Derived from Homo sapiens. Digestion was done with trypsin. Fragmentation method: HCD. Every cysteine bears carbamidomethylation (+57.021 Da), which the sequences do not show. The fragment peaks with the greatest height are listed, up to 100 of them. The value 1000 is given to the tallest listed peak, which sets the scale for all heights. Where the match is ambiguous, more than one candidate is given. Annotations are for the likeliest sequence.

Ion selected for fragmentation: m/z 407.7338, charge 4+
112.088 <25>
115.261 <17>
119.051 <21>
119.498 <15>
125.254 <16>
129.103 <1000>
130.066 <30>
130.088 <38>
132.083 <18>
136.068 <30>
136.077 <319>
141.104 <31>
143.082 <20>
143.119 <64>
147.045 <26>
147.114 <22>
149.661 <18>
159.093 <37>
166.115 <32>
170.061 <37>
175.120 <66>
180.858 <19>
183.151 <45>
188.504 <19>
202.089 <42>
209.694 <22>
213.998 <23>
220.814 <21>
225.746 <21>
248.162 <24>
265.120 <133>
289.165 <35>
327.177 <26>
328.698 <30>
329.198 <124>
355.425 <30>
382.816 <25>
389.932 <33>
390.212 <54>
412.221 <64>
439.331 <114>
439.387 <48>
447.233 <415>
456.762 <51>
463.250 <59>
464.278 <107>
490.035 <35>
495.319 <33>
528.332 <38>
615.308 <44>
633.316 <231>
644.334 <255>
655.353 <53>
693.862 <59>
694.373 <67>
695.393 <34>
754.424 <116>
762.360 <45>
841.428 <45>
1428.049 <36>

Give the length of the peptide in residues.
A total of 14 residues.

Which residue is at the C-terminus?
R, arginine.

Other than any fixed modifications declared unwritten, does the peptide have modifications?
No modification to report.

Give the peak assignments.
175.12 = y1 | 289.17 = y2 | 390.21 = y3 | 447.23 = y4 | 633.32 = y5 | 762.36 = y6 | 644.33 = y11++ | 693.86 = y12++ | 615.31 = y5-H2O | 112.09 = immonium R-NH3 | 159.09 = immonium W

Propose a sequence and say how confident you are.
LKVGSRKPEWGTNR
Reliability: confident
Other contenders: none in contention

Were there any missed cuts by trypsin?
The number of missed sites is 2: after K2 and R6.

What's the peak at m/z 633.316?
m/z 633.316 corresponds to y5, i.e. the last 5 residues (WGTNR), charge 1+.

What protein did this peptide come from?
Putative uncharacterized protein ZNF436-AS1 (ZNF436-AS1, Q8NC38), residues 8 to 21.